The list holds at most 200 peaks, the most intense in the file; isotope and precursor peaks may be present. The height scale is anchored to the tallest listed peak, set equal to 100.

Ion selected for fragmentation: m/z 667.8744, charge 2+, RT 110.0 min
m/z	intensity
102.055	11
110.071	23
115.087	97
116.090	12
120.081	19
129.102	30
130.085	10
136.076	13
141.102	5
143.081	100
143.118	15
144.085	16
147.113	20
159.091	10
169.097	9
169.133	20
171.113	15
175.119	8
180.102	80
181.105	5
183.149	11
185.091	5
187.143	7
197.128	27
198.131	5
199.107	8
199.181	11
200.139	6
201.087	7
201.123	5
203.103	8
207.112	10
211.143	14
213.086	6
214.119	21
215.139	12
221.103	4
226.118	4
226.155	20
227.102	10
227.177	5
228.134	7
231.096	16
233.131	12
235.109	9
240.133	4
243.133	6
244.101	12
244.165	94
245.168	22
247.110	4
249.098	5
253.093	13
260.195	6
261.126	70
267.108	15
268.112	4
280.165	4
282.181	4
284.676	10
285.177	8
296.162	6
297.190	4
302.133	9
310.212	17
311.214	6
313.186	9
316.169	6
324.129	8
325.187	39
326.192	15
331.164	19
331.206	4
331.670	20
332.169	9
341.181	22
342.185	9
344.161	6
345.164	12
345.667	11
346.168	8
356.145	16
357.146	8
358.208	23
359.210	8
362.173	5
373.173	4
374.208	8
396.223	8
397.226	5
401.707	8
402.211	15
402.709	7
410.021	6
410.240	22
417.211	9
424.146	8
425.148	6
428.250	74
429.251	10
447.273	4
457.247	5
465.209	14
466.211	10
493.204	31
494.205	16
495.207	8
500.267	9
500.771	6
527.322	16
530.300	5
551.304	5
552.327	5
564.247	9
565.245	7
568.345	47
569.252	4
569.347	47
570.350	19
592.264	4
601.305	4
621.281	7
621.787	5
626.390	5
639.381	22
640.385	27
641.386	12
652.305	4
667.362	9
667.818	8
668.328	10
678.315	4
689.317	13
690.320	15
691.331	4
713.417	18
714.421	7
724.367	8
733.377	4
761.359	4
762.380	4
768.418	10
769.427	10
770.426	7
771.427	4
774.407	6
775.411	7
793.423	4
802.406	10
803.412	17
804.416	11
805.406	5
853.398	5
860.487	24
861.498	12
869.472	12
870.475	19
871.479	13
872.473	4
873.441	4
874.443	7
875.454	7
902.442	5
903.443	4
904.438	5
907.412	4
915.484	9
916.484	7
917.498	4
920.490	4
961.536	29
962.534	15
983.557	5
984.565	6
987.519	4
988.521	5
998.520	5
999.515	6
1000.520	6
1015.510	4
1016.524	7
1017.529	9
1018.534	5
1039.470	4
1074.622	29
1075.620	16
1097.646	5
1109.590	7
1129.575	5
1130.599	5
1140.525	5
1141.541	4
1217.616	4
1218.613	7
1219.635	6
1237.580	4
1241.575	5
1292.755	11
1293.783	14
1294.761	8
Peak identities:
m/z 120.08: imm. F
m/z 129.10: y1-H2O
m/z 130.09: y1-NH3
m/z 147.11: y1
m/z 197.13: b2-CH4SO
m/z 198.13: b2-CH4SO 13C
m/z 226.16: y2-H2O
m/z 233.13: a2
m/z 244.17: y2
m/z 245.17: y2 13C
m/z 261.13: b2
m/z 310.21: b3-CH4SO
m/z 311.21: b3-CH4SO 13C
m/z 313.19: y3-H2O
m/z 344.16: M(ox)LT-H2O internal
m/z 362.17: M(ox)LT internal
m/z 374.21: b3
m/z 410.24: y4-H2O
m/z 428.25: y4
m/z 429.25: y4 13C
m/z 457.25: b4-H2O
m/z 527.32: y5
m/z 626.39: y6
m/z 713.42: y7
m/z 714.42: y7 13C
m/z 860.49: y8
m/z 861.50: y8 13C
m/z 961.54: y9
m/z 962.53: y9 13C
m/z 1074.62: y10
m/z 1075.62: y10 13C
Candidates, best first:
- IM(ox)LTFSVVPSPK 0.99
Modified residues: oxidation on M2; Chemical formula: C62H103N13O17S; Calculated mass: 1333.7316 Da; Explained intensity: 27%; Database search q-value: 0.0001; Neutral mass: 1333.734 Da

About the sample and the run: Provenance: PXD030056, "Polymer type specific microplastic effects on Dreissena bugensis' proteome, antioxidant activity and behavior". Sampled organism(s): Dreissena rostriformis bugensis. Sample details: material: digestive gland. Proteins were subjected to digestion with trypsin. Spectra were acquired on Q Exactive HF-X.